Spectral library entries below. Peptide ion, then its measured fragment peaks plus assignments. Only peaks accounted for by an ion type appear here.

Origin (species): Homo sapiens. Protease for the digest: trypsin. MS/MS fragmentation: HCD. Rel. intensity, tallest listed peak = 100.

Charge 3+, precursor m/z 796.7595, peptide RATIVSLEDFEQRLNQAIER
112.087 5 imm. R-NH3
120.081 13 imm. F
157.109 12 y1-H2O
157.134 7 int. AI-CO
158.093 4 y1-NH3
175.119 54 y1
185.129 4 int. AI
211.119 3 b2-NH3
287.136 8 y2-NH3
304.162 7 y2
400.220 3 y3-NH3
417.246 4 y3
442.280 5 b4
488.283 6 y4
541.346 9 b5
555.316 4 y9-H2O(2+)
555.811 5 y9-NH3(2+)
564.319 59 y9(2+)
610.365 3 b6-H2O
616.348 5 y5
628.379 7 b6
702.375 100 y11(2+)
730.384 11 y6
759.890 17 y12(2+)
773.405 6 b13(2+)
790.764 11 parent-H2O(3+)
791.090 54 parent-NH3(3+)
843.469 12 y7
870.505 12 b8
886.973 4 b15(2+)
924.466 5 y15(2+)
951.001 4 b16(2+)
968.507 6 b9-NH3
974.007 5 y16(2+)
982.546 3 y8-NH3
985.534 53 b9
1043.061 5 b18(2+)
1043.558 7 b18(2+) M+1
1081.078 3 y18(2+)
1107.586 14 b19(2+)
1110.595 3 y9-NH3
1116.591 10 y19(2+)
1261.645 11 b11
Conf.: 99%

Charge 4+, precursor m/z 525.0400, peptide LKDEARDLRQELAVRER
175.119 4 y1
201.123 3 int. DL-CO
229.118 1 int. DL
372.230 5 y6(2+)
423.918 100 y10(3+)
435.992 2 y14(4+)
436.244 2 y14(4+) M+1
472.215 2 int. DEAR
500.782 2 y8(2+)
520.539 1 parent-H2O(4+)
520.789 5 parent-NH3(4+)
521.040 6 parent-NH3(4+) M+1
527.295 2 int. LRQE
537.971 2 y13(3+)
580.988 2 y14(3+)
613.339 2 b10(2+)
619.329 5 y15(3+)
626.857 1 y10-NH3(2+)
635.372 1 y10(2+)
662.025 2 y16(3+)
662.363 3 y16(3+) M+1
677.857 2 b11(2+)
811.392 1 b7-NH3
828.420 35 b7
Conf.: 90%

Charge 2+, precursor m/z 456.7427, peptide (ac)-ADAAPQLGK
101.071 14 imm. Q
114.055 58 b1
115.087 18 int. AA-CO
129.102 29 y1-H2O
130.086 13 y1-NH3
141.102 4 int. AP-CO
143.081 2 int. AA
147.112 18 y1
159.076 32 int. DA-CO
169.097 6 int. AP
186.123 8 y2-H2O
187.071 37 int. DA
198.123 12 int. PQ-CO
204.134 24 y2
214.154 5 int. QL-CO
226.118 91 int. PQ
229.082 79 b2
242.149 2 int. QL
258.108 2 int. DAA
271.668 14 y5(2+)
272.124 28 a3
282.108 5 b3-H2O
297.154 7 int. APQ
299.172 2 int. QLG
299.205 3 y3-H2O
300.118 54 b3
317.218 60 y3
339.202 30 int. PQL
396.223 9 int. PQLG
410.240 8 int. APQL
427.264 7 y4-H2O
428.250 16 y4-NH3
445.275 8 y4
525.302 2 y5-NH3
542.329 100 y5
613.365 30 y6
684.405 6 y7
799.430 3 y8
Conf.: 99%